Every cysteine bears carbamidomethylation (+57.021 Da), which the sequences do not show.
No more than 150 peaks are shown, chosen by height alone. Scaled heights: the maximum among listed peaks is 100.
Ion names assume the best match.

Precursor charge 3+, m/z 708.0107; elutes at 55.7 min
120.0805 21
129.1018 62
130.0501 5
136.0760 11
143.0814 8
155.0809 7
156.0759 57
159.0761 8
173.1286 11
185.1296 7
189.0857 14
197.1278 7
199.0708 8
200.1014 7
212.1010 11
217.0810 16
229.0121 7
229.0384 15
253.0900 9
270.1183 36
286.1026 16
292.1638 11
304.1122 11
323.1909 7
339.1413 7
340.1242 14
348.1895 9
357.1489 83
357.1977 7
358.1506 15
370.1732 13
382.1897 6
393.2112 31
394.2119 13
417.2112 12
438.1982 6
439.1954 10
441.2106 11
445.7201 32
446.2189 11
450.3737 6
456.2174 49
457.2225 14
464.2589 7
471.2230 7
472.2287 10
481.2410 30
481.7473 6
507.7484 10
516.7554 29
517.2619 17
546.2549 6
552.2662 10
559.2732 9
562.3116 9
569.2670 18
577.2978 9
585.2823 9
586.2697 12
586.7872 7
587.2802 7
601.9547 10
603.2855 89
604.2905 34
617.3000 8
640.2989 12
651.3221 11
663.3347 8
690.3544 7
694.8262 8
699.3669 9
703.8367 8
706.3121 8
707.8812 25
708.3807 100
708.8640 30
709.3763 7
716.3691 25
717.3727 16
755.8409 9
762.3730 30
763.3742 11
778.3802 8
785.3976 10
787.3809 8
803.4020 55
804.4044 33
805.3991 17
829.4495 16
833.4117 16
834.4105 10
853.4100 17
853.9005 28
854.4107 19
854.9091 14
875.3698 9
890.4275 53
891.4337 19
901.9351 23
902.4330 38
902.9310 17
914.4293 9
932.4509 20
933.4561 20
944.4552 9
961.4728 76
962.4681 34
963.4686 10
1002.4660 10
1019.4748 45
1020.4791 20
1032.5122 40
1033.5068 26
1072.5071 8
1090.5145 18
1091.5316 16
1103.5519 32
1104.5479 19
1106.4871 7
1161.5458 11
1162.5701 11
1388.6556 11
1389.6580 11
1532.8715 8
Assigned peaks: 156.0759 y1 +H | 270.1183 y2 +N | 357.1489 y3 +S | 456.2174 y4 +V | 603.2855 y5 +F | 716.3691 y6 +L | 803.4020 y7 +S | 932.4509 y8 +E | 1019.4748 y9 +S | 1090.5145 y10 +A | 1161.5458 y11 +A | 292.1638 b2 +KY | 393.2112 b3 +T | 577.2978 b5 +PS | 762.3730 b7 +GQ | 833.4117 b8 +A | 417.2112 b8²⁺ | 890.4275 b9 +G | 445.7201 b9²⁺ | 961.4728 b10 +A | 481.2410 b10²⁺ | 1032.5122 b11 +A | 516.7554 b11²⁺ | 1103.5519 b12 +A | 703.8367 b15²⁺ +SES | 253.0900 y2-NH3 | 339.1413 y3-H2O | 340.1242 y3-NH3 | 439.1954 y4-NH3 | 585.2823 y5-H2O | 785.3976 y7-H2O | 914.4293 y8-H2O | 1072.5071 y10-H2O | 617.3000 b6-NH3 | 944.4552 b10-NH3 | 472.2287 b10-H2O²⁺ | 507.7484 b11-H2O²⁺ | 586.7872 b13-H2O²⁺ | 587.2802 b13-NH3²⁺ | 1388.6556 b15-H2O | 694.8262 b15-H2O²⁺ | 143.0814 int AA | 159.0761 int AS | 189.0857 int SE-CO | 199.0708 int SE-H2O | 200.1014 int QA | 217.0810 int SE | 286.1026 int SES-H2O | 304.1122 int SES | 348.1895 int SLF | 370.1732 int PSGQ | 441.2106 int PSGQA | 120.0805 imm F | 136.0760 imm Y | 358.1506 y3 isotope | 394.2119 b3 isotope | 446.2189 b9²⁺ isotope | 457.2225 y4 isotope | 481.7473 b10²⁺ isotope | 517.2619 b11²⁺ isotope | 604.2905 y5 isotope | 717.3727 y6 isotope | 763.3742 b7 isotope | 804.4044 y7 isotope | 834.4105 b8 isotope | 891.4337 b9 isotope | 933.4561 y8 isotope | 962.4681 b10 isotope | 963.4686 b10 2nd isotope | 1020.4791 y9 isotope | 1033.5068 b11 isotope | 1104.5479 b12 isotope | 1389.6580 b15-H2O isotope
Proposed peptide: KYTPSGQAGAAASESLFVSNH
Confidence in the match: secure
Mods: none; Molecular formula: C92H140N26O32; Error: -1.1 ppm; Bonds covered: 17 of 20; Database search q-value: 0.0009; Protein match: Fructose-bisphosphate aldolase A (ALDOA, P04075); Protein's organism: Homo sapiens

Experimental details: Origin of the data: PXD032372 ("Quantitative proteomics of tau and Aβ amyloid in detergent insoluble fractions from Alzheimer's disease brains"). Species: Homo sapiens. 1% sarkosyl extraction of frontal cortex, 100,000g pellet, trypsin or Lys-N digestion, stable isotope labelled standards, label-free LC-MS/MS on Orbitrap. The sample: material: frontal cortex; clinical group: Alzheimer's disease. The digestion used Lys-N. Spectra were acquired by HCD fragmentation; the instrument was Orbitrap Eclipse.